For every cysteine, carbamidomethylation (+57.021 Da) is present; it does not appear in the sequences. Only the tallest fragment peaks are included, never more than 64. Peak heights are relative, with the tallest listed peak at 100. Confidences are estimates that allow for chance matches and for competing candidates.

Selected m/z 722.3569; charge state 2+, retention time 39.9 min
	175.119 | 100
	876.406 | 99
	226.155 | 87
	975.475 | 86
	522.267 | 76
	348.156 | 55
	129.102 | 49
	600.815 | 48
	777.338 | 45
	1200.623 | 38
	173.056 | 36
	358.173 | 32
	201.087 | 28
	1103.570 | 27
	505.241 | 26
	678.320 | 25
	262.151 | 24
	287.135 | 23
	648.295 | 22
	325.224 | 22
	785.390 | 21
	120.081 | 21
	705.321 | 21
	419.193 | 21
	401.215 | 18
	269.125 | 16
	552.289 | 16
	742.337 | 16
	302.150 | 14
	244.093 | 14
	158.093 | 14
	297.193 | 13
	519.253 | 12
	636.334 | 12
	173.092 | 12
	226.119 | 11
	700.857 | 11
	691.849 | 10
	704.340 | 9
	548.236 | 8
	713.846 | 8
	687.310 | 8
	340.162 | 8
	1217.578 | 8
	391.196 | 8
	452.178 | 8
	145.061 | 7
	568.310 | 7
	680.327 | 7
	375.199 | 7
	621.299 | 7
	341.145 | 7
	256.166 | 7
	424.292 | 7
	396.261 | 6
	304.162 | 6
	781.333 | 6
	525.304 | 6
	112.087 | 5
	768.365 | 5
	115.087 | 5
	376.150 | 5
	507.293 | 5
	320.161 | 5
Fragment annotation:
y1: 175.119
y2: 262.151
y3: 391.196
y4: 519.253
y5: 648.295
y6: 777.338
y7: 876.406
y8: 975.475
y9: 1103.570
y9 2+: 552.289
y10: 1200.623
y10 2+: 600.815
y11 2+: 636.334
b1: 173.056
b2: 244.093
b3: 341.145
b5: 568.310
y1-NH3: 158.093
a1: 145.061
prec-NH3 2+: 713.846
int. PK: 226.155
int. APK: 297.193
int. PKV: 325.224
int. APKV: 396.261
int. PKVV: 424.292
imm. R-NH3: 112.087
Best hit: [Carbamyl]-EAPKVVEEQESR
ID confidence: 0.99
Calculated monoisotopic mass: 1442.7001 Da
Mass error: -0.6 ppm
Matched intensity: 55%
Observed mass: 1442.699 Da
Order not shown by the fragments: none

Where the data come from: Sample: Homo sapiens. Protein cleavage by trypsin. MS2 fragmentation method: HCD.